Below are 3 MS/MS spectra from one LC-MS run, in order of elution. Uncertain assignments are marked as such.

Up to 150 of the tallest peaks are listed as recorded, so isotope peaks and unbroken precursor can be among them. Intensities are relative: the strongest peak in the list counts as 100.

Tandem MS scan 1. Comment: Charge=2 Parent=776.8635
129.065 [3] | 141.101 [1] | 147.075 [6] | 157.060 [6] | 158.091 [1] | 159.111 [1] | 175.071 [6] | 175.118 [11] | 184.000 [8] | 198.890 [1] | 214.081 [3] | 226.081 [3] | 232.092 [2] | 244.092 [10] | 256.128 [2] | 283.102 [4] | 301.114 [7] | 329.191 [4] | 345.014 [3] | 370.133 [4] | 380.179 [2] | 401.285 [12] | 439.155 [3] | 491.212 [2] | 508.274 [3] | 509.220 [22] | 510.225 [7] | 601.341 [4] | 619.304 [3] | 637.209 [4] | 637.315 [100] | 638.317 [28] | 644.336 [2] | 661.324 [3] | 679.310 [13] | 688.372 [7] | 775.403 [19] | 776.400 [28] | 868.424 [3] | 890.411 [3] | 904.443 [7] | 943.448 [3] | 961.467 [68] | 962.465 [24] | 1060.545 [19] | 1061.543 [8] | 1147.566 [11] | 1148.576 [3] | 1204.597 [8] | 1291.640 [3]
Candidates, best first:
1. SSSSGSVGESSSK[Carbamidomethyl]GPR [70%]
2. another sequence or form [30%]
Observed mass: 1551.712 Da
Annotated peaks: 175.118 -> y1 +R, 329.191 -> y3 +GP, 601.341 -> y5 +SK[Carbamidomethyl], 688.372 -> y6 +S, 904.443 -> y8 +ES, 961.467 -> y9 +G, 1060.545 -> y10 +V, 1147.566 -> y11 +S, 1204.597 -> y12 +G, 175.071 -> b2 +SS, 158.091 -> y1-NH3, 943.448 -> y9-H2O, 637.315 -> y13-H2O++, 157.060 -> b2-H2O, 244.092 -> b3-H2O, 147.075 -> a2, 214.081 -> internal SSG-H2O, 232.092 -> internal SSG, 962.465 -> y9 13C, 1061.543 -> y10 13C, 1148.576 -> y11 13C

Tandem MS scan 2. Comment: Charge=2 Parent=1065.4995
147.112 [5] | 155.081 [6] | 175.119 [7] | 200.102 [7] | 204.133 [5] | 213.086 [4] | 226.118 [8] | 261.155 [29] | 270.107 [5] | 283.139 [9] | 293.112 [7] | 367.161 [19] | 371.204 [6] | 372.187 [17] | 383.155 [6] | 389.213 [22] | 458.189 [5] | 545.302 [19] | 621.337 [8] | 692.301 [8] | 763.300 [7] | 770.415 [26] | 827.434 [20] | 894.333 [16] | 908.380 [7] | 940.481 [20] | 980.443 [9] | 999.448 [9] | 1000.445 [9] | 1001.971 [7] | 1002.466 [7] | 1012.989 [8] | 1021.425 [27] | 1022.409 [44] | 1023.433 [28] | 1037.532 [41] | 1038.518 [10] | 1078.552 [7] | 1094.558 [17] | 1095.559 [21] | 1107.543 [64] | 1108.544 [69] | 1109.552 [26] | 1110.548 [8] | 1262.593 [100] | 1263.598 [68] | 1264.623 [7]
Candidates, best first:
1. GAPGPDGNNGAQGPP[Oxidation]GPQGVQGGK [75%]
2. another sequence or form [25%]
Observed mass: 2128.984 Da
Annotated peaks: 147.112 -> y1 +K, 204.133 -> y2 +G, 261.155 -> y3 +G, 389.213 -> y4 +Q, 545.302 -> y6 +GV, 770.415 -> y8 +PQ, 827.434 -> y9 +G, 940.481 -> y10 +P[Oxidation], 1037.532 -> y11 +P, 1094.558 -> y12 +G, 226.118 -> b3 +GAP, 283.139 -> b4 +G, 908.380 -> b11, 371.204 -> y4-H2O, 372.187 -> y4-NH3, 763.300 -> b9-NH3, 270.107 -> internal GPD, 367.161 -> internal PGPD, 1095.559 -> y12 13C

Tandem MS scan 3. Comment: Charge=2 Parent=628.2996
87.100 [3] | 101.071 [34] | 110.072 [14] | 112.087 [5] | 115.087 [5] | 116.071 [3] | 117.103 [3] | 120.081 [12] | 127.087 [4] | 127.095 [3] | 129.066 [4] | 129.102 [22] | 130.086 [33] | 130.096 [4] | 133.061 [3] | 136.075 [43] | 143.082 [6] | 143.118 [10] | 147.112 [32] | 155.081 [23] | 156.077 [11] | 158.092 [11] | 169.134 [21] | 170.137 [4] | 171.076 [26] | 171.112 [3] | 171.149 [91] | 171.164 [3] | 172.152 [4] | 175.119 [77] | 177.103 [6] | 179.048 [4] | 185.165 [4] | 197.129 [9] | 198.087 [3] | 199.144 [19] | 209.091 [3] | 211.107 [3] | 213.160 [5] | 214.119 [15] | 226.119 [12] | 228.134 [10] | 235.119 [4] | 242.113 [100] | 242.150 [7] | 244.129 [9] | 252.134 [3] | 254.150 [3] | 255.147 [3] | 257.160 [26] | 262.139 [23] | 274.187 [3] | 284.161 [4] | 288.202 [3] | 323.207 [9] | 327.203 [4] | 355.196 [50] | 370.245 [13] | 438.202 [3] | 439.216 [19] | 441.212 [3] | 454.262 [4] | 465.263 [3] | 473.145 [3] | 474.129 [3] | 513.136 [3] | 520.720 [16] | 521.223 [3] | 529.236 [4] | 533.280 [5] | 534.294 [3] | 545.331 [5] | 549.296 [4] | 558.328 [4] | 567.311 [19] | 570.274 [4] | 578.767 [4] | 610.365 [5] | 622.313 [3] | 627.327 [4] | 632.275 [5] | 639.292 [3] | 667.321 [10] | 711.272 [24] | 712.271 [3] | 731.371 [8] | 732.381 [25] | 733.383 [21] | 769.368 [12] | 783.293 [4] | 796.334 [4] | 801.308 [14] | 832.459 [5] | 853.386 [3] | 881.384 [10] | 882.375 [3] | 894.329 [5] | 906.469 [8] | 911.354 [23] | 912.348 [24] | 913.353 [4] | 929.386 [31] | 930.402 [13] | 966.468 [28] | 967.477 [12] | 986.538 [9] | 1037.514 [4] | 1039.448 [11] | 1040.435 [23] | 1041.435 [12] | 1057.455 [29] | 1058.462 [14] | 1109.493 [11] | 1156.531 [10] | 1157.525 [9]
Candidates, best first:
1. VVQC[Carbamidomethyl]SDLGLDK and a sodium ion in place of a proton (+21.982 Da), position not fixed by the fragments [90%]
Observed mass: 1254.585 Da
Annotated peaks: 147.112 -> y1 +K, 262.139 -> y2 +D, 545.331 -> y5 +LGL, 769.368 -> y7 +SD[Cation:Na], 929.386 -> y8 +C[Carbamidomethyl], 1057.455 -> y9 +Q, 529.236 -> y9++, 1156.531 -> y10 +V, 578.767 -> y10++, 199.144 -> b2 +VV, 327.203 -> b3 +Q, 711.272 -> b6 +C[Carbamidomethyl]SD[Cation:Na], 881.384 -> b8 +LG, 1109.493 -> b10 +LD, 129.102 -> y1-H2O, 130.086 -> y1-NH3, 244.129 -> y2-H2O, 1039.448 -> y9-H2O, 1040.435 -> y9-NH3, 520.720 -> y9-NH3++, 171.149 -> a2, 853.386 -> a8, 513.136 -> internal QC[Carbamidomethyl]SD[Cation:Na], 101.071 -> immonium Q, 172.152 -> a2 13C, 521.223 -> y9-NH3++ 13C, 712.271 -> b6 13C, 1041.435 -> y9-NH3 13C, 1058.462 -> y9 13C, 1157.525 -> y10 13C

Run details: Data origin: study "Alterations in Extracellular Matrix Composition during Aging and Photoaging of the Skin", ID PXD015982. The sample comes from Homo sapiens. Conditions of this sample: material: skin, forearm (sun-exposed). Digestion was done with trypsin. Instrument for these spectra: LTQ Orbitrap Velos.